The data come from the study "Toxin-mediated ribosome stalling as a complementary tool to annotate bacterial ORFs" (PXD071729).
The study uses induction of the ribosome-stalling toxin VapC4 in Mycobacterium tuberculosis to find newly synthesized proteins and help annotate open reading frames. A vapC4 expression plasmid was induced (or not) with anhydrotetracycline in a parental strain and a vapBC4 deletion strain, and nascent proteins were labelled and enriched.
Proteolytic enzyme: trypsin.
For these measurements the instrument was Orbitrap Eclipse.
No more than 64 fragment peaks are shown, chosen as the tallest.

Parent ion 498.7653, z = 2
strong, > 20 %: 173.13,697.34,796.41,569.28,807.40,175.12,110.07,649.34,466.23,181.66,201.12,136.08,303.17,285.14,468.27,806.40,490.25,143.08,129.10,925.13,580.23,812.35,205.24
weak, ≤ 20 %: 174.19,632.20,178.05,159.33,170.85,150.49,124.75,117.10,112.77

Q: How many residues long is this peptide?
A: 8 residues long.

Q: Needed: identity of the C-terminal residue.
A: Arginine, i.e. R.

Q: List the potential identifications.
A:
1. SLVQHQER (95%)

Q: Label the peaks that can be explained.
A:
ion	m/z
immonium H	110.07
a2	173.13
y1	175.12
b2	201.12
y4^2	285.14
prec-NH3^2	490.25
y4	569.28
y5	697.34
y6	796.41

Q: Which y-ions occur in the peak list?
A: y1, y4, y5 and y6.